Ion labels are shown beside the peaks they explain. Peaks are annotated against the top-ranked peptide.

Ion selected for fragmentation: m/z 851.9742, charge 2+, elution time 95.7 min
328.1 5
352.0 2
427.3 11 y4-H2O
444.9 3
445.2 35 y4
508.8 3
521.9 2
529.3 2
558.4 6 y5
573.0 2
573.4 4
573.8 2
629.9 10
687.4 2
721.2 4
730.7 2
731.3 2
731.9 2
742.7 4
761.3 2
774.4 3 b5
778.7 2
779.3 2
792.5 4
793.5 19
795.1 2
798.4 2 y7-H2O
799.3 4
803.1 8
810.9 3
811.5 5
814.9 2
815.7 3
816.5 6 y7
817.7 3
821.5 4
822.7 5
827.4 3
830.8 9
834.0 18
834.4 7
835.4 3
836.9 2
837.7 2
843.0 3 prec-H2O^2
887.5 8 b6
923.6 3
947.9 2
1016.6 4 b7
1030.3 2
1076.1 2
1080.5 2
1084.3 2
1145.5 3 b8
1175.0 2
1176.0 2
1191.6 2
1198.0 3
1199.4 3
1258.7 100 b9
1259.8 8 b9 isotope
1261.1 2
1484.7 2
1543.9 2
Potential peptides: {"[TMTpro]-LVAEGLEELPETV": 0.99}
Modified residues: a TMTpro tag on the N-terminus
Precursor error: -1.3 ppm
Backbone bonds with an ion: 5 of 12
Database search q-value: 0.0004
Observed mass: 1701.934 Da

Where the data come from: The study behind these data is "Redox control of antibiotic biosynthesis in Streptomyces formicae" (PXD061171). Sample species: Streptomyces formicae. The protease used was trypsin. Fragmentation by CID; spectra measured on Orbitrap Eclipse. Fragment tolerance: 0.5 m/z.